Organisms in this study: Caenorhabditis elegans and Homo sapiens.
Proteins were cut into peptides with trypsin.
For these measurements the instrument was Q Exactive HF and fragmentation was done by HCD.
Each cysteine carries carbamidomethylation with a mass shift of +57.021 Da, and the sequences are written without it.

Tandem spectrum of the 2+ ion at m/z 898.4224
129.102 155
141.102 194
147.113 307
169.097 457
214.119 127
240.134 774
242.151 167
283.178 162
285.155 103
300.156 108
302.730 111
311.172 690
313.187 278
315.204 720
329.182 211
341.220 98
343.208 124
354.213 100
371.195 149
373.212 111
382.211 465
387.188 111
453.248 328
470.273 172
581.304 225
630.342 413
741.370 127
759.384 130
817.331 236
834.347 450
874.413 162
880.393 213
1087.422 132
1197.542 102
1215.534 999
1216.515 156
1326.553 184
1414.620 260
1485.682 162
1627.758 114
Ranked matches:
* PAAAAAQPEDDEPKEEK [0.99]
Modified residues: none | Chemical formula: C75H118N20O31 | Calculated monoisotopic mass: 1794.8272 Da | Precursor mass error: +1.7 ppm | Share of listed intensity explained: 67% | Backbone bonds with an ion: 10 of 16 | Organism: Caenorhabditis elegans | Precursor neutral mass: 1794.830 Da
Fragment matches:
129.102 155 y1-H2O
141.102 194 a2
147.113 307 y1
169.097 457 b2
214.119 127 internal AAA
240.134 774 b3
242.151 167 ?
283.178 162 a4
285.155 103 internal AAAA
300.156 108 ?
302.730 111 ?
311.172 690 b4
313.187 278 ?
315.204 720 ?
329.182 211 ?
341.220 98 ?
343.208 124 ?
354.213 100 a5
371.195 149 ?
373.212 111 ?
382.211 465 b5
387.188 111 y3-H2O
453.248 328 b6
470.273 172 ?
581.304 225 b7
630.342 413 y5
741.370 127 y6-H2O
759.384 130 y6
817.331 236 ?
834.347 450 ?
874.413 162 y7
880.393 213 ?
1087.422 132 ?
1197.542 102 y10-H2O
1215.534 999 y10
1216.515 156 ?
1326.553 184 y11-NH3
1414.620 260 y12
1485.682 162 y13
1627.758 114 y15